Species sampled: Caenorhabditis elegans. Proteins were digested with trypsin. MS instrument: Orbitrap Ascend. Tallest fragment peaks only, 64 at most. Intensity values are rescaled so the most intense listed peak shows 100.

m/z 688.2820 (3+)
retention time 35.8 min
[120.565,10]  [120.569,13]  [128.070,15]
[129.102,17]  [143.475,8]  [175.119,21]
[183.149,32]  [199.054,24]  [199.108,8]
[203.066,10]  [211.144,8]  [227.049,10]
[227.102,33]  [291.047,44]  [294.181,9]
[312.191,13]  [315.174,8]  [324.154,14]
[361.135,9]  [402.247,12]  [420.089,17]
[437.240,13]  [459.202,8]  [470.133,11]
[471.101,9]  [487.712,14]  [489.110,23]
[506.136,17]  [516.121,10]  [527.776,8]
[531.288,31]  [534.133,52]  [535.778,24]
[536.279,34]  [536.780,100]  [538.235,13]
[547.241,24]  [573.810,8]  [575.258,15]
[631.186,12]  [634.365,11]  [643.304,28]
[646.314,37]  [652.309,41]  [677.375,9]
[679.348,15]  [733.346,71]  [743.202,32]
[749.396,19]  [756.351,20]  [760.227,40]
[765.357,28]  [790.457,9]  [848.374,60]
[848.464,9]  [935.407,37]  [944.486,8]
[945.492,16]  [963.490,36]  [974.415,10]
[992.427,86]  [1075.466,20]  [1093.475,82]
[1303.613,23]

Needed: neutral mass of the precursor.
2061.824 Da = 3 × (m/z − 1.00728).

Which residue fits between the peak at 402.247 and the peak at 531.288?
Subtraction gives 129.041, which matches the residue mass of glutamate (E) (129.043).

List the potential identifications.
C[Pyro-carbamidomethyl]M[Oxidation]ENPEPITGSDSDENLR - 90%

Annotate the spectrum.
175.119 y1 | 183.149 int PI-CO | 199.108 int PE-CO | 203.066 int SD | 211.144 int PI | 227.049 b2-CH4SO | 227.102 int PE | 291.047 b2 | 294.181 int PIT-H2O | 312.191 int PIT | 324.154 int PEP | 361.135 int TGSD | 402.247 y3 | 420.089 b3 | 437.240 int PEPI | 459.202 y8-H2O 2+ | 470.133 b4-CH4SO | 487.712 y9-H2O 2+ | 506.136 a4 | 516.121 b4-H2O | 531.288 y4 | 534.133 b4 | 538.235 y10-H2O 2+ | 547.241 y10 2+ | 631.186 b5 | 643.304 y12-H2O 2+ | 646.314 y5 | 652.309 y12 2+ | 733.346 y6 | 743.202 b6-NH3 | 756.351 y14-H2O 2+ | 760.227 b6 | 765.357 y14 2+ | 848.374 y7 | 935.407 y8 | 974.415 y9-H2O | 992.427 y9 | 1075.466 y10-H2O | 1093.475 y10 | 1303.613 y12

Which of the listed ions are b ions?
b2, b3, b4, b5 and b6.

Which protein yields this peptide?
Condensin complex subunit dpy-26 (dpy-26, G5EGE9), residues 900 to 917.